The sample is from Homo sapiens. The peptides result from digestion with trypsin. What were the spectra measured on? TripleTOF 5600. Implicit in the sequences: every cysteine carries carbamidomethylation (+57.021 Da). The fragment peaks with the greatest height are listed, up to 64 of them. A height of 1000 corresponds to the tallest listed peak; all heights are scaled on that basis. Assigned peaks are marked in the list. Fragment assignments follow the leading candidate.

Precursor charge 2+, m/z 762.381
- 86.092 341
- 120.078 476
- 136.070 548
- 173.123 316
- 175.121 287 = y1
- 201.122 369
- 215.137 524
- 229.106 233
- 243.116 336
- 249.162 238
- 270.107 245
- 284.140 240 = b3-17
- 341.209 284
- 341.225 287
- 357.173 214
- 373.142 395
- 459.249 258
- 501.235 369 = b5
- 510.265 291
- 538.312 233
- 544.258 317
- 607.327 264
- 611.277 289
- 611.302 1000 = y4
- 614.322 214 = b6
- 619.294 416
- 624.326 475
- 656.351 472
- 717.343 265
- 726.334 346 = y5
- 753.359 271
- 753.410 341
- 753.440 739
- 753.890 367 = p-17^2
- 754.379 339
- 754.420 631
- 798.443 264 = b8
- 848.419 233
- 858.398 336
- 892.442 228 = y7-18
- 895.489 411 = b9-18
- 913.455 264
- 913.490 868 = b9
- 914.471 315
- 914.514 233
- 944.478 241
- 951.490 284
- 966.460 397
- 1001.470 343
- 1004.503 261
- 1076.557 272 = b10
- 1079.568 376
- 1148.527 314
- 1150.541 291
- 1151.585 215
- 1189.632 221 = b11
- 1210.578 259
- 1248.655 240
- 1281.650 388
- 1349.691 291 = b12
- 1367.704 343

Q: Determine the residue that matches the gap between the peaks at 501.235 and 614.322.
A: That is a gap of 113.087, so it matches leucine or isoleucine (L/I) (residue mass 113.084).

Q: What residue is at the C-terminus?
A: R = arginine.

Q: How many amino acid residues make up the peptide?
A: Residue count: 13.

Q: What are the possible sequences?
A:
* RSGAELALDYLCR 0.99

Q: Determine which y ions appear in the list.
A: y1, y4 and y5.

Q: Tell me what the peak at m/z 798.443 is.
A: The ion b8 accounts for m/z 798.443: the first 8 residues (RSGAELAL), charge 1+.

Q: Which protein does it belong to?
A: Protein cholesin (CHLSN, Q9BRJ6), residues 96 to 108.

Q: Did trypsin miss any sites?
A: Yes, 1; the enzyme did not cut after R1.